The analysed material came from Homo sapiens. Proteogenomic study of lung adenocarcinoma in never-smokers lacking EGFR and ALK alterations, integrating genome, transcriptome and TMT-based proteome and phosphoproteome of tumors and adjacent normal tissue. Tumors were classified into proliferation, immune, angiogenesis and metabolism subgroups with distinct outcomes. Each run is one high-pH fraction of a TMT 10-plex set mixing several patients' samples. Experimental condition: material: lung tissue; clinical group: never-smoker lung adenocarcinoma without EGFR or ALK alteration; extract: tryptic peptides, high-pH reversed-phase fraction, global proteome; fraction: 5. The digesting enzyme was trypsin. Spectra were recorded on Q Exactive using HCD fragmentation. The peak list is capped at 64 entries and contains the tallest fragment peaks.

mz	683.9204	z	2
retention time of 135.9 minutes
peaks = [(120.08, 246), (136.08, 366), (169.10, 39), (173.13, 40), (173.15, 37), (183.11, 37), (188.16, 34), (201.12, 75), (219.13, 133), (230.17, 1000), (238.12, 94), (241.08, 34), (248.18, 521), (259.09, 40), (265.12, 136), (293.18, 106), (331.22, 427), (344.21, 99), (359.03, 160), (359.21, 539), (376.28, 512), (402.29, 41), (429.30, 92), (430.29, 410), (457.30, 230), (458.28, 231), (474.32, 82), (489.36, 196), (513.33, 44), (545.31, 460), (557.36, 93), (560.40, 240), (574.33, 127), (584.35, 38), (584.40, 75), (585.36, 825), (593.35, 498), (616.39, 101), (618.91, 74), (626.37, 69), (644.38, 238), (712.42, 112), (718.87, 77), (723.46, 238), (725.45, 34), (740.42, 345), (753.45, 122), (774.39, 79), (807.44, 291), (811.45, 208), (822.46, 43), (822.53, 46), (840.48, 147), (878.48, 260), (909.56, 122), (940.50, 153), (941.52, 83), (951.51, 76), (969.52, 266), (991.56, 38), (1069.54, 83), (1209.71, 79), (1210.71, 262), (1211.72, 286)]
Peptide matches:
  [TMT6plex]-EVSVYALK[TMT6plex] (confidence 99%)
PTMs: a TMT 6/10/11-plex tag on the N-terminus and a TMT 6/10/11-plex tag on K8
Chemical formula: C58[13C]8H109N11[15N]2O17
Precursor mass error: -0.8 ppm
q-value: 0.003
Organism: Homo sapiens
Termini: one end was not made by the enzyme
Fragment annotation: 136.08 is Imm-Y, 230.17 is cleaved tag, 331.22 is a1, 359.21 is b1, 376.28 is y1, 430.29 is a2, 458.28 is b2, 489.36 is y2, 545.31 is b3, 560.40 is y3, 616.39 is a4, 626.37 is b4-H2O, 644.38 is b4, 723.46 is y4, 807.44 is b5, 822.53 is y5, 878.48 is b6, 909.56 is y6, 991.56 is b7